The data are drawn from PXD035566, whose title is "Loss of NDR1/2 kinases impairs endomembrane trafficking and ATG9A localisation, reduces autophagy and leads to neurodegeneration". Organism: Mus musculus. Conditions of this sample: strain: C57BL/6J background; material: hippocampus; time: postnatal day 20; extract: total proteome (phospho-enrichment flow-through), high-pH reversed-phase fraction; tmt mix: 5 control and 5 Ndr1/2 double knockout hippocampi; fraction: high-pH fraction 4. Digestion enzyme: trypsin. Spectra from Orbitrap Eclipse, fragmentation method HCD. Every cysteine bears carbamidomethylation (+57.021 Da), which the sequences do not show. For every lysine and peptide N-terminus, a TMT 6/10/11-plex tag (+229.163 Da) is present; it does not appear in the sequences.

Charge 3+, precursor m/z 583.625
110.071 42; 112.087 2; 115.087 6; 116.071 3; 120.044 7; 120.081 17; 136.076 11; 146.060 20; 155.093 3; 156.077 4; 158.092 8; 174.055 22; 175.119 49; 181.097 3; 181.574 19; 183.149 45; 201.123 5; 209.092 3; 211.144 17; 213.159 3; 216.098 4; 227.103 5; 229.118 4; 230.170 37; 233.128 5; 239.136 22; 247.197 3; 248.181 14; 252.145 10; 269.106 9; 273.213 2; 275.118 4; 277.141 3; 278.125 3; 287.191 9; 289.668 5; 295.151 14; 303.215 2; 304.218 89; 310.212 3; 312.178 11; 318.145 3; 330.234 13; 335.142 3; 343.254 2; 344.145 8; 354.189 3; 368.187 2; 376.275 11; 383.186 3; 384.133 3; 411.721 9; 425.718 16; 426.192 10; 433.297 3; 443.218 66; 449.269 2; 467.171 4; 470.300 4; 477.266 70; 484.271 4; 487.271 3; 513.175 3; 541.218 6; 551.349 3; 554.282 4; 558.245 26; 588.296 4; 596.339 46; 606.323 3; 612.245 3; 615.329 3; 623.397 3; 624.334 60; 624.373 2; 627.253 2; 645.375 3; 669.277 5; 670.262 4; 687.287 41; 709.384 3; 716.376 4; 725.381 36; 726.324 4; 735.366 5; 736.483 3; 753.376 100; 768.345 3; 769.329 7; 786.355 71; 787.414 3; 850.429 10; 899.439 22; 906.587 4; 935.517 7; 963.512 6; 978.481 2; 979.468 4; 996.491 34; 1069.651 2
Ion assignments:
y1 +R 175.119
y2 +H 312.178
y3 +M 443.218
y4 +D 558.245
y5 +E 687.287
y5++ 344.145
y6 +V 786.355
y7 +I 899.439
y8 +P 996.491
b1 +G 287.191
b2 +W(kyn) 477.266
b3 +F 624.334
b4 +E 753.376
b5 +P 850.429
b6 +I 963.512
y1-NH3 158.092
y2-NH3 295.151
y3-NH3 426.192
y4-NH3 541.218
y5-H2O 669.277
y5-NH3 670.262
y5-H2O++ 335.142
y6-H2O 768.345
y6-NH3 769.329
y8-H2O 978.481
y8-NH3 979.468
b3-H2O 606.323
b4-H2O 735.366
a2 449.269
a3 596.339
a4 725.381
a6 935.517
int PI-CO 183.149
int VE-CO 201.123
int EP-H2O 209.092
int PI 211.144
int IV 213.159
int EP 227.103
int VE 229.118
int MH 269.106
int PIV 310.212
int DMH 384.133
int EDMH 513.175
int PIVED 554.282
imm(H) 110.071
imm(R-NH3) 112.087
imm(F) 120.081
whole tag 230.170
Peptide candidates:
1. GW(kyn)FEPIVEDMHR: 90%
Molecular formula: C76[13C]4H118N19[15N]O22S | Intensity explained: 71% | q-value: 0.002 | Observed mass: 1747.853 Da | Order taken from the database: none